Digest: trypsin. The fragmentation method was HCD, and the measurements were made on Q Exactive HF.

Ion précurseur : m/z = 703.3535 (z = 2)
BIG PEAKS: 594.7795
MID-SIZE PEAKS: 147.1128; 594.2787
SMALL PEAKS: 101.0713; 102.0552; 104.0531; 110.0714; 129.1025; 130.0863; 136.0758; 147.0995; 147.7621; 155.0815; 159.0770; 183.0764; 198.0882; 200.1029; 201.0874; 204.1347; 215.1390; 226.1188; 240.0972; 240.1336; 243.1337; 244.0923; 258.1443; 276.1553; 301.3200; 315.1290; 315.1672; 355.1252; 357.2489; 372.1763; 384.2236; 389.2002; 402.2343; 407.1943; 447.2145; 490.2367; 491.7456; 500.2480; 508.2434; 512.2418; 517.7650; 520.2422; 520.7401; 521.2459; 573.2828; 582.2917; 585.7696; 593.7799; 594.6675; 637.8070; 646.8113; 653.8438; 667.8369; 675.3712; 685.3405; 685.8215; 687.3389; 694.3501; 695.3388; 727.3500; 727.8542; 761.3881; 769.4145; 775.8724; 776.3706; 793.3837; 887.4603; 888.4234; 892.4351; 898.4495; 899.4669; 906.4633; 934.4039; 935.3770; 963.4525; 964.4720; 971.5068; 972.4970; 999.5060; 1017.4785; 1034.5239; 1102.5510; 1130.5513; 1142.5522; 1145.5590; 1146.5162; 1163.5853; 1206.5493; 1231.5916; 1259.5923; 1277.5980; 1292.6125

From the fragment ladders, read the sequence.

Precursor at m/z 703.3535 and 2+, hence neutral mass 1404.692 Da.

The y series goes from the C-terminus, and its starting value is water plus a proton (19.018):
y1 147.1128: +128.0950 = K
y2 276.1553: +129.0425 = E
y3 407.1943: +131.0390 = M
y4 508.2434: +101.0491 = T
y6 793.3837: +285.1403 = a gap that could be E + R, or V + W
y7 906.4633: +113.0796 = L/I
y8 1034.5239: +128.0606 = Q
y9 1163.5853: +129.0614 = E
y10 1292.6125: +129.0272 = E
From the last y ion to the whole peptide (MH+): 113.09 = L/I

b series, N-terminal residue first, counted from a proton (1.007):
b2 243.1337: +242.1264 = a gap that could be E + L/I, or K + N
b3 372.1763: +129.0426 = E
b 769.4145: +397.2382 = a gap that this step does not resolve
b 898.4495: +129.0350 = E
b 999.5060: +101.0565 = T
b 1130.5513: +131.0453 = M
b 1259.5923: +129.0410 = E
Remainder from the last b ion to MH+ minus water: 128.10 = K

Joining the ladders at b 769.4145 and y 793.3837: 156.09 = R

The peptide in the match is LEEQLRETMEK, at 1404.692 Da by calculation. The masses do not tell L from I, so that choice is not read from the ladders.

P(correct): 0.99
Identified fragments:
imm. Q: 101.0713
imm. E: 102.0552
imm. M: 104.0531
y1-18: 129.1025
y1-17: 130.0863
y1: 147.1128
a2: 215.1390
b2: 243.1337
y2-18: 258.1443
y2: 276.1553
b3: 372.1763
y3: 407.1943
y4-18: 490.2367
b8-17^2+: 491.7456
y4: 508.2434
y8^2+: 517.7650
y9-18^2+: 573.2828
y9^2+: 582.2917
y10-18^2+: 637.8070
y10^2+: 646.8113
p-18^2+: 694.3501
b6: 769.4145
y6-17: 776.3706
y6: 793.3837
b7: 898.4495
y7: 906.4633
b8: 999.5060
y8: 1034.5239
a9: 1102.5510
b9: 1130.5513
y9-18: 1145.5590
y9: 1163.5853
a10: 1231.5916
b10: 1259.5923
y10: 1292.6125